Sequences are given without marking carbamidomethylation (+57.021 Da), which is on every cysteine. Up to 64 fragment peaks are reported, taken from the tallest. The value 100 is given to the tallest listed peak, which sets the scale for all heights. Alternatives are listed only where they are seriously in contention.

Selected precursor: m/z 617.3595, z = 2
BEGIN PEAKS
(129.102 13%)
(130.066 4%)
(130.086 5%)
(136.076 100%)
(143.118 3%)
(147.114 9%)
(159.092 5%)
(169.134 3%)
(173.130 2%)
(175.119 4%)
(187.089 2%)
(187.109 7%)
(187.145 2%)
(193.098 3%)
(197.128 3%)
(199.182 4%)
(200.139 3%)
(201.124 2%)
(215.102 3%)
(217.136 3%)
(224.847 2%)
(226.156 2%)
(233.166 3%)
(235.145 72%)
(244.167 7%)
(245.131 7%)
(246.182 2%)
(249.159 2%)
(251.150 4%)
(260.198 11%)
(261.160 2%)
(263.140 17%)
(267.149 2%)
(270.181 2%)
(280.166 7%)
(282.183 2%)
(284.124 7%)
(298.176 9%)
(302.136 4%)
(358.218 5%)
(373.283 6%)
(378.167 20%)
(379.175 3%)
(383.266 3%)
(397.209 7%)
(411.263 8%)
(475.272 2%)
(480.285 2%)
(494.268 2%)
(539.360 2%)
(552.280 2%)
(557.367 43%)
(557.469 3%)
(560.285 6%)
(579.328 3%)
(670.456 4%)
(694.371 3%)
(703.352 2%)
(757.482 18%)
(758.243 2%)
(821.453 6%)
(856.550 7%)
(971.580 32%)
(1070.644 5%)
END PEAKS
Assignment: YVDVSIPSIIK
ID confidence: 99%
Modified residues: none | Molecular formula: C58H96N12O17 | Calculated mass: 1232.7016 Da | Intensity explained: 78% | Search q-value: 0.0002 | Residues the ladder does not order: P7-S8
Fragment annotation:
y1: 147.114
y2: 260.198
y3: 373.283
y5: 557.367
y6: 670.456
y7: 757.482
y8: 856.550
y9: 971.580
y10: 1070.644
b2: 263.140
b3: 378.167
y1-H2O: 129.102
y1-NH3: 130.086
y5-H2O: 539.360
y5-H2O^2+: 270.181
b2-H2O: 245.131
a2: 235.145
int(SI-CO): 173.130
int(VS): 187.109
int(SI): 201.124
int(VD): 215.102
int(SIP-H2O): 280.166
int(DVS-H2O): 284.124
int(SIP): 298.176
int(DVS): 302.136
int(IPSI): 411.263
immonium Y: 136.076

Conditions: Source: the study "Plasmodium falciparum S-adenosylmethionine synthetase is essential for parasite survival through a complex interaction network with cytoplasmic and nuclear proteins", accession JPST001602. Cleavage enzyme: trypsin. Frag. method: HCD.